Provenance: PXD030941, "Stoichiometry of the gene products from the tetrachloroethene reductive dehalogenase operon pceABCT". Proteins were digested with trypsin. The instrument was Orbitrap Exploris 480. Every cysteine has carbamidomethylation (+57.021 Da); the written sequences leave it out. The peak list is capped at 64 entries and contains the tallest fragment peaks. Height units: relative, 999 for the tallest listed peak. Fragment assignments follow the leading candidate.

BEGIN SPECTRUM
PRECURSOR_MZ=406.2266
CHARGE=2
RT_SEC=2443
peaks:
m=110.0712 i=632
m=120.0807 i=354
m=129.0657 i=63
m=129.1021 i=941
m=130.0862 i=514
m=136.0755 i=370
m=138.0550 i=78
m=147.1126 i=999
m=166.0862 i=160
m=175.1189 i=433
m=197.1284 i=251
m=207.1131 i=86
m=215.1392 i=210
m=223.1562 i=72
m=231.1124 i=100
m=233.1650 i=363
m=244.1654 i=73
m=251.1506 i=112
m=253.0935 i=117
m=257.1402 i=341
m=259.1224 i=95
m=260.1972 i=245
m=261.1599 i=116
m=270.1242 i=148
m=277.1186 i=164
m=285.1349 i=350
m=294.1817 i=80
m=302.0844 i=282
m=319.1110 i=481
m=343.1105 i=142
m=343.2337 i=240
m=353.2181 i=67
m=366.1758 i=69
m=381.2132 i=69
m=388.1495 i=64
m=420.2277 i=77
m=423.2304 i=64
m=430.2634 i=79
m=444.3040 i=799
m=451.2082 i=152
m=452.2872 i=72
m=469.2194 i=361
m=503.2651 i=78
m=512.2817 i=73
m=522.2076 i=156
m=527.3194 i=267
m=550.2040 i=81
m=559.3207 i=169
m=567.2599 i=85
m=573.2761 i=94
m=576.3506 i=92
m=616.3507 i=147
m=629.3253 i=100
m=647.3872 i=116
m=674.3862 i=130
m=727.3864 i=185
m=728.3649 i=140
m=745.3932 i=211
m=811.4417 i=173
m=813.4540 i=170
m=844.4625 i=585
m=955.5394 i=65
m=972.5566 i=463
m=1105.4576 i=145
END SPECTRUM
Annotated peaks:
147.1126 → y1 +K
343.2337 → y3 +PV
430.2634 → y4 +S
527.3194 → y5 +P
674.3862 → y6 +F
285.1349 → b2 +HF
469.2194 → b4 +PS
129.1021 → y1-18
130.0862 → y1-17
451.2082 → b4-18
257.1402 → a2
811.4417 → precursor
381.2132 → internal-PSPV
110.0712 → imm. H
120.0807 → imm. F
Candidates, best first:
1) HFPSPVK [0.99]
PTMs: none; Monoisotopic mass: 810.4388 Da; Precursor error: -0.2 ppm; Intensity explained: 39%; Bond coverage: 5 of 6; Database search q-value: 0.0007; Order not shown by the fragments: P5-V6